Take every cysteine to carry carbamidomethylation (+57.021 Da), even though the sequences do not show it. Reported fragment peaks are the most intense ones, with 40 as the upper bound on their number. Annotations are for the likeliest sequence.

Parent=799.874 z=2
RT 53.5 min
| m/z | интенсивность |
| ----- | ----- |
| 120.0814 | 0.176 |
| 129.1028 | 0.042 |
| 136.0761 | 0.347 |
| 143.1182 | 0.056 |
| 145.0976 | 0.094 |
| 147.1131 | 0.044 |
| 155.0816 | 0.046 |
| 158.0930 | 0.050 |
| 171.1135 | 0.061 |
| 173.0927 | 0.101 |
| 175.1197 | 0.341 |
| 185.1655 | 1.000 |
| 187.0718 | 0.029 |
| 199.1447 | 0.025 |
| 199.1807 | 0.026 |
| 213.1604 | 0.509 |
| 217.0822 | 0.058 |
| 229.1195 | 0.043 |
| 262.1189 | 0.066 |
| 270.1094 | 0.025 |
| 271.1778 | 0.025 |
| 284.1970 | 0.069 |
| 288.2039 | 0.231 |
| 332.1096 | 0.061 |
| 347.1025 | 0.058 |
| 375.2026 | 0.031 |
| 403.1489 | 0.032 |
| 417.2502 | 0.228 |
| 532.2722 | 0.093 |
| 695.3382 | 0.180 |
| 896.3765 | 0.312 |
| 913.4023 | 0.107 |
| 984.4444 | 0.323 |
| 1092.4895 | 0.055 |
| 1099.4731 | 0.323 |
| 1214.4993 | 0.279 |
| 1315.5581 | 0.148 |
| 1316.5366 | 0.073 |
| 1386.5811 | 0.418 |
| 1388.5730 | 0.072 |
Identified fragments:
175.1197,y1+ +R
288.2039,y2+ +L
417.2502,y3+ +E
532.2722,y4+ +D
695.3382,y5+ +Y
913.4023,y6+ +W(+31.99)
984.4444,y7+ +A
1099.4731,y8+ +D
1214.4993,y9+ +D
1315.5581,y10+ +T
1386.5811,y11+ +A
213.1604,b2+ +LV
284.1970,b3+ +A
158.0930,y1-NH3+
271.1778,y2-NH3+
896.3765,y6-NH3+
185.1655,a2+
143.1182,internal-VA-CO
145.0976,internal-AT-CO
155.0816,internal-AT-H2O
171.1135,internal-VA
173.0927,internal-AT
187.0718,internal-DA
217.0822,internal-TD
332.1096,internal-TDD
403.1489,internal-ATDD
136.0761,immonium Y
Likeliest peptide: LVATDDAW(+31.99)YDELR [90%]
Mods: dioxidation on W8 | Bond coverage: 11 of 12 | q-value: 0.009 | Precursor neutral mass: 1597.733 Da | Order taken from the database: L1-V2

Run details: Sample conditions: organism: Treponema sp. T19; material: cell pellet. Protease for the digest: trypsin. Mass spectrometer used: Q Exactive.